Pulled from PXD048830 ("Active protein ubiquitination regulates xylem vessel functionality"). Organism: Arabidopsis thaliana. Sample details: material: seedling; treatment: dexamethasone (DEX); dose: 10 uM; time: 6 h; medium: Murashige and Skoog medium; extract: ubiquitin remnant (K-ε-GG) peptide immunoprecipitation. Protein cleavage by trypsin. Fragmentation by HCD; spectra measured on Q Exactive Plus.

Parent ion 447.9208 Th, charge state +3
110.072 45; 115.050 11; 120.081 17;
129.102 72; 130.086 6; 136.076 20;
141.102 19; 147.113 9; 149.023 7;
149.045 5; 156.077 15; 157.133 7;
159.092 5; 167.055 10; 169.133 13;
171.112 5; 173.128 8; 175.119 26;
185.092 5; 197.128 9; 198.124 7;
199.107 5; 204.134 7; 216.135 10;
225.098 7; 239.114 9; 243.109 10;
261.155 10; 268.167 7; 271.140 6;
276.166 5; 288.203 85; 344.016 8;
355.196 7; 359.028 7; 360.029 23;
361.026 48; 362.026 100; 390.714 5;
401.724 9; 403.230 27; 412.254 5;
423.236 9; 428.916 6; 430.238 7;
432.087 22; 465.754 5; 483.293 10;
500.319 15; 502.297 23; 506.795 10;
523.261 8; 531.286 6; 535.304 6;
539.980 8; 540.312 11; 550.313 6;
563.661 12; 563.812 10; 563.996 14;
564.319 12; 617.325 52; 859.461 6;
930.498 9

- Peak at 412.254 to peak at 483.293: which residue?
  Observed 71.039, residue mass 71.037, matched to alanine (A).

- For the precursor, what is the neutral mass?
  Applying (m/z − 1.00728) × 3 yields 1340.741 Da.

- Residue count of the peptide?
  11 residues long.

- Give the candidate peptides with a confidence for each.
  KSPVAK(gg)DVDLR
Posterior probability: 99%

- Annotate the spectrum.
  - 175.12: y1
- 198.12: b2-H2O
- 199.11: b2-NH3
- 216.14: b2
- 268.17: internal-PVA
- 288.20: y2
- 355.20: internal-SPVA
- 403.23: y3
- 412.25: b4
- 430.24: y6^2
- 465.75: y7^2
- 483.29: b5
- 502.30: y4
- 563.81: y9^2
- 564.32: y9^2+i
- 617.33: y5
- 859.46: y6
- 930.50: y7

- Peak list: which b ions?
  b2, b4 and b5.